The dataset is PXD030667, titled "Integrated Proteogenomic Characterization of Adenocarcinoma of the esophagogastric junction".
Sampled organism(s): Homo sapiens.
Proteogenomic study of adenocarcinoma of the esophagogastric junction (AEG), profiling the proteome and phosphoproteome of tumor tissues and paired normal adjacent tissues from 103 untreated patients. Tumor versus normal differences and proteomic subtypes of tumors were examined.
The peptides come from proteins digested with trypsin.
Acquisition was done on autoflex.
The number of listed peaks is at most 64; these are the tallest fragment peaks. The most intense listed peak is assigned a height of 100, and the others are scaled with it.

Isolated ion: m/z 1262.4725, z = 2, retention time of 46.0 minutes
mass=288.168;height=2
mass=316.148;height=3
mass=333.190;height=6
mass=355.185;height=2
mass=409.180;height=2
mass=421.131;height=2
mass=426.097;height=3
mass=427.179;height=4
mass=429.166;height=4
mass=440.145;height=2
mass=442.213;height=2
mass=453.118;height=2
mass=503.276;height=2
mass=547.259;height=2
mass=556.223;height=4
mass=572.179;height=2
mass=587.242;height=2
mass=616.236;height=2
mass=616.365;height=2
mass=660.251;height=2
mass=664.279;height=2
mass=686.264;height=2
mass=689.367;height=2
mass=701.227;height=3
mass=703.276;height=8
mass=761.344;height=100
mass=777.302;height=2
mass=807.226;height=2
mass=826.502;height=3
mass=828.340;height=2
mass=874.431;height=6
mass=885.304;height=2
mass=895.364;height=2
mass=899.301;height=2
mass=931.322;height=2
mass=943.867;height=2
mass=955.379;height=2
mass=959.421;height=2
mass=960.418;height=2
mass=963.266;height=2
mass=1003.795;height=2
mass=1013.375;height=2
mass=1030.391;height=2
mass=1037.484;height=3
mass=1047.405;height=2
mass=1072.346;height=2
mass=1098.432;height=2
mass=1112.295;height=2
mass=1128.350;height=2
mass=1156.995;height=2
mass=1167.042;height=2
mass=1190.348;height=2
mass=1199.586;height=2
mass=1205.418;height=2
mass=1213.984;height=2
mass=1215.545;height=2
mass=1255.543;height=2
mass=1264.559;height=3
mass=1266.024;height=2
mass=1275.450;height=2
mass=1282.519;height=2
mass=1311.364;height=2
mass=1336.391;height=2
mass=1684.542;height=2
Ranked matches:
1. SEVEEES[+79.9663]EEDEDYIPSEDWK	very likely, 90%
Molecular formula: C103H147N22O50P
Calculated mass: 2522.9374 Da
Error: -2.8 ppm
Matched intensity: 57%
From protein: Mesoderm induction early response protein 1 (MIER1, Q8N108)
Protein positions: 160-179
Taxon: Homo sapiens
Termini: one end was not made by the enzyme
Stretches of unproven order: S1-V3, S7-E9, D10-D12, S16-D18, W19-K20
Fragment assignments:
* 333.190 = y(2)
* 664.279 = y(5)
* 761.344 = y(6)
* 874.431 = y(7)
* 1037.484 = y(8)
* 316.148 = b(3)
* 703.276 = b(6)
* 1128.350 = b(9)
* 427.179 = b(4)-H2O
* 556.223 = b(5)-H2O
* 1030.391 = b(9)-H3PO4